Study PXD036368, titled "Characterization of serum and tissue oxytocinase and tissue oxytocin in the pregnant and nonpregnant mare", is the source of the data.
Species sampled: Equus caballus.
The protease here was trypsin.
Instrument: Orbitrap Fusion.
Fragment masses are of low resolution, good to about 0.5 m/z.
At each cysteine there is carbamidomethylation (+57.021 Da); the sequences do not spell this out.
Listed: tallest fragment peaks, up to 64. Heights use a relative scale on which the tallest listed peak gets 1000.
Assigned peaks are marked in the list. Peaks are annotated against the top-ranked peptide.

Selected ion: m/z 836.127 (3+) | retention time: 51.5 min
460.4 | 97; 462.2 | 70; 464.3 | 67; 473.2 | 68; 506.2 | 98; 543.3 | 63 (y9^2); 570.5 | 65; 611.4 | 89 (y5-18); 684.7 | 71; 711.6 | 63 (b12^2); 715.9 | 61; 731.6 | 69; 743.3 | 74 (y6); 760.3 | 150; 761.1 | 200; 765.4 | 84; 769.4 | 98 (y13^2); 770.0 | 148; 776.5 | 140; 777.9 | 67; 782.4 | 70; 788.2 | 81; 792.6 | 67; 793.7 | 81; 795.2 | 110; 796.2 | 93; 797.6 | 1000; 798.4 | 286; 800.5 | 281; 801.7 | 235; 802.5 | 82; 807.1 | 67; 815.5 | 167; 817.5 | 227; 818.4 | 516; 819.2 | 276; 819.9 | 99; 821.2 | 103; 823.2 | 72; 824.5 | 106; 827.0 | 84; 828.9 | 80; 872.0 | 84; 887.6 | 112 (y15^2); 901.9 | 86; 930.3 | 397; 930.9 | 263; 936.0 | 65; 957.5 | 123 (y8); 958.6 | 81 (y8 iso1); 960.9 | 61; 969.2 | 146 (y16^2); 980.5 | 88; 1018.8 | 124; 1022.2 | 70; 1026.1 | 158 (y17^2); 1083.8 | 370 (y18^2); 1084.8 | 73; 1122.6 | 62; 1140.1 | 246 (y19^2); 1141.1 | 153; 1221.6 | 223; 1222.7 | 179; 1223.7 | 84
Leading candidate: NLLDNYHVPELIKDVNILVER 0.99
Modifications: none | Formula: C113H184N30O34 | Calculated monoisotopic mass: 2505.3591 Da | Intensity explained: 18% | Bond coverage: 9 of 20 | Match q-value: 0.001 | Precursor neutral mass: 2505.359 Da | Residues the ladder does not order: N1-L2, H7-V8, P9-I12, D14-V15, N16-R21